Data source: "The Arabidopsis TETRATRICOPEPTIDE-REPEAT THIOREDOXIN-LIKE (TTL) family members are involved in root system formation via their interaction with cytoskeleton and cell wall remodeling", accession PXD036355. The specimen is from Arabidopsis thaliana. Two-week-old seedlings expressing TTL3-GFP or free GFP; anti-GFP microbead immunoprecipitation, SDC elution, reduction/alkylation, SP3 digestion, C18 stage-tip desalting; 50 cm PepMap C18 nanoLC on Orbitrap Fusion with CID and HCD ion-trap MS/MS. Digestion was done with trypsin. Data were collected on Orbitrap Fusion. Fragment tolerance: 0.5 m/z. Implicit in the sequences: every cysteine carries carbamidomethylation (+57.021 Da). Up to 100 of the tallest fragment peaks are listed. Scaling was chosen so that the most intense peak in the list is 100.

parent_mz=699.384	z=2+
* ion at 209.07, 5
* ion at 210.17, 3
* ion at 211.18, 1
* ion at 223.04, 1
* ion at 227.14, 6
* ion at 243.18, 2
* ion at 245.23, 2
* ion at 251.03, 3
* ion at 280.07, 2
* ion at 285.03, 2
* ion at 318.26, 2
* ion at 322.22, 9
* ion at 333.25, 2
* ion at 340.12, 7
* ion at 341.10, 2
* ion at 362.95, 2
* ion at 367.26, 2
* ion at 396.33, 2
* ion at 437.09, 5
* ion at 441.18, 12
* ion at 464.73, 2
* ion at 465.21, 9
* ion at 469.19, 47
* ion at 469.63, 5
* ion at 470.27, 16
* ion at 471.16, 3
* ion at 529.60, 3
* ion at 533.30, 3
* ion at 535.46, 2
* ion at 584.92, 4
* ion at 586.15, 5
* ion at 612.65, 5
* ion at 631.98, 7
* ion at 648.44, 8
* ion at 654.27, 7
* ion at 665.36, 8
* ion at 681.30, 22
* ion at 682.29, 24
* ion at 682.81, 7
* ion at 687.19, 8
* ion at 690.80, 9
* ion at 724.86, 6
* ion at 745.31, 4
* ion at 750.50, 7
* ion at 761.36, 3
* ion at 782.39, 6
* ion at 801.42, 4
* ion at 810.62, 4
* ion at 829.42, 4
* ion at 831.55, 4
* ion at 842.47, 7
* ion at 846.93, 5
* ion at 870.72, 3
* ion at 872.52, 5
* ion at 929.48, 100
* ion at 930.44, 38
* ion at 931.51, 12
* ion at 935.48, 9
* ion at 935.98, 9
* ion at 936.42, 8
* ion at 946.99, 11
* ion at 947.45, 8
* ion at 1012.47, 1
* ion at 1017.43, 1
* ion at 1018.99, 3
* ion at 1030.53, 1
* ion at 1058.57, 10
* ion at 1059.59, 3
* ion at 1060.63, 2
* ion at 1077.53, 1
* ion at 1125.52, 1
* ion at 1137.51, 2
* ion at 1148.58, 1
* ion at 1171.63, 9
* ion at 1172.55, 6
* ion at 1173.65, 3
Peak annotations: 333.25 -> y3; 533.30 -> y5; 648.44 -> y6; 761.36 -> y7; 929.48 -> y9; 465.21 -> y9++; 1058.57 -> y10; 1171.63 -> y11; 227.14 -> b2; 340.12 -> b3; 469.19 -> b4; 750.50 -> b7; 209.07 -> b2-H2O; 322.22 -> b3-H2O; 935.48 -> b9-NH3; 441.18 -> a4; 930.44 -> y9 13C; 1059.59 -> y10 13C; 1172.55 -> y11 13C
Candidates:
1. (+26)-LSLEPAIDSITGR [90%]
PTMs: an acetaldehyde adduct on the N-terminus | Intensity explained: 51% | Bonds covered: 7 of 12 | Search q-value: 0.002 | Observed mass: 1396.753 Da | Order not fixed by the main ion series: L1-S2, P5-A6, S9-I10, T11-R13